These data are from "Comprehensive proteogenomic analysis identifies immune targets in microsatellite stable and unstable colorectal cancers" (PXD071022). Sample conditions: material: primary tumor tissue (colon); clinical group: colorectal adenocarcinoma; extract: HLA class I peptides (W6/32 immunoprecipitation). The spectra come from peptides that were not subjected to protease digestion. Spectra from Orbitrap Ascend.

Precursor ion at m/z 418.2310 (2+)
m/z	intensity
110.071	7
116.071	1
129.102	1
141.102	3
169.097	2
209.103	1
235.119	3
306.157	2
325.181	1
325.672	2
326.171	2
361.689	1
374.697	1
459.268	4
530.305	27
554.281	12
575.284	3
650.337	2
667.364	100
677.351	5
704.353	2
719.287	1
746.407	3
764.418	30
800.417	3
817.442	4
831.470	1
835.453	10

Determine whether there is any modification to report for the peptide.
None to report.

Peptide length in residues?
8 residues.

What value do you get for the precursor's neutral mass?
834.447 Da; that is (m/z − 1.00728) times 2.

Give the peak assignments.
110.071 (immonium H) | 141.102 (a2) | 169.097 (b2) | 209.103 (internal-HA) | 235.119 (internal-PH) | 306.157 (b3) | 325.672 (y6-NH3^2) | 459.268 (y4) | 530.305 (y5) | 650.337 (y6-NH3) | 667.364 (y6) | 704.353 (b7) | 764.418 (y7) | 835.453 (prec)

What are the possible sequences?
* APHARNGL, high